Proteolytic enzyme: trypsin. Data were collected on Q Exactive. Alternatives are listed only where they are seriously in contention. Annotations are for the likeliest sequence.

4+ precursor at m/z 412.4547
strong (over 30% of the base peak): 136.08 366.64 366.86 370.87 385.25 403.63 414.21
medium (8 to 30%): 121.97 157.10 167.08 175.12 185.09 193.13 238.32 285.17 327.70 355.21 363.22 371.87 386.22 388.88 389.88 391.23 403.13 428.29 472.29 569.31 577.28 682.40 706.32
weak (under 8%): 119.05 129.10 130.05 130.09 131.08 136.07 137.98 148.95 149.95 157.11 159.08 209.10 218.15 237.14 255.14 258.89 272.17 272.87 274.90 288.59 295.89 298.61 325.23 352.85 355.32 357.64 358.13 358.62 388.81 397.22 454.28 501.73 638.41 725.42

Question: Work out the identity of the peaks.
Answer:
218.15	y2 +AK
355.21	y3 +H
454.28	y4 +V
569.31	y5 +D
682.40	y6 +L
285.17	b2 +RQ
414.21	b3 +E
577.28	b4 +Y
706.32	b5 +E
129.10	y1-H2O
130.09	y1-NH3
397.22	y7-NH3^2+
386.22	a3
136.08	Imm-Y

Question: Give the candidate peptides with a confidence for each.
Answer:
#1 RQEYEMQLDVHAK	0.99